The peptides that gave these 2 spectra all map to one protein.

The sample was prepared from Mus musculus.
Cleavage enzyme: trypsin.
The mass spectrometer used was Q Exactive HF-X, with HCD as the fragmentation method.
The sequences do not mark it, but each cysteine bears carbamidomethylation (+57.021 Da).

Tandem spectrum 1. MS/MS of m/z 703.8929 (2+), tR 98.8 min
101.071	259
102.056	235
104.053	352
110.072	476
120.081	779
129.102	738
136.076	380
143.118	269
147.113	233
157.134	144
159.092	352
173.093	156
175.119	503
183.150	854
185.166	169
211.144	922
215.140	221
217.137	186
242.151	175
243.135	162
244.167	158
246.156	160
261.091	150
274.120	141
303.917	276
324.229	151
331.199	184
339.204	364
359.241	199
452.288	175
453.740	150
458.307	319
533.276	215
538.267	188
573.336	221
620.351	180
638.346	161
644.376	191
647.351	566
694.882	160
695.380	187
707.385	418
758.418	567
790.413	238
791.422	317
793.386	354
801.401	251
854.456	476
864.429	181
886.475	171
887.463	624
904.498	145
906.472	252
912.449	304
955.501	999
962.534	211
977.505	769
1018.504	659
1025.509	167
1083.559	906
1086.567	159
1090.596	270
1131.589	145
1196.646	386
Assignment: LPIQTFSALNFR
Match probability: 0.99
Lower-ranked matches: none
Fragment assignments: [(101.071, "imm Q"), (120.081, "imm F"), (175.119, "y1"), (183.150, "a2"), (211.144, "b2"), (324.229, "b3"), (339.204, "int PIQ"), (452.288, "b4"), (533.276, "y9-H2O²⁺"), (620.351, "y5"), (638.346, "y11-H2O²⁺"), (647.351, "y11²⁺"), (695.380, "parent-NH3²⁺"), (707.385, "y6"), (854.456, "y7"), (955.501, "y8"), (1083.559, "y9"), (1196.646, "y10")]

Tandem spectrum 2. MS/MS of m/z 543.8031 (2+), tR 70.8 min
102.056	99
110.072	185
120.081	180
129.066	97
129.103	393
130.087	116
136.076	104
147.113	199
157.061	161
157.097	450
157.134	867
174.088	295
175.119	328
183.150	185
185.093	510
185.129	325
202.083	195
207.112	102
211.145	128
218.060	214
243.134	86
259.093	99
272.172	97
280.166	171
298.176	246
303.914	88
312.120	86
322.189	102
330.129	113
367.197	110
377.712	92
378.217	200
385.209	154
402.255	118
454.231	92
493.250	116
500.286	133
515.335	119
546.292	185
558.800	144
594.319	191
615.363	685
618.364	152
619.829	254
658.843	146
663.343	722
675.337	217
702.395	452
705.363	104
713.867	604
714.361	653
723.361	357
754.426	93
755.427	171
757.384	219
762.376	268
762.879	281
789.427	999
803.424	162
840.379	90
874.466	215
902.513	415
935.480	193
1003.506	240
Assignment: SPLSSPVFPR
Match probability: 0.99
Lower-ranked matches: none
Fragment assignments: [(120.081, "imm F"), (157.097, "a2"), (175.119, "y1"), (185.093, "b2"), (272.172, "y2"), (280.166, "b3-H2O"), (298.176, "b3"), (367.197, "b4-H2O"), (385.209, "b4"), (454.231, "b5-H2O"), (500.286, "y9²⁺"), (615.363, "y5"), (702.395, "y6"), (789.427, "y7"), (902.513, "y8")]

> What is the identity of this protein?
Desmin (Des, P31001).

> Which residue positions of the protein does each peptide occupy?
SPLSSPVFPR (28-37), LPIQTFSALNFR (417-428).

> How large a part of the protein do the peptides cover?
22 of 469 residues; coverage 5%.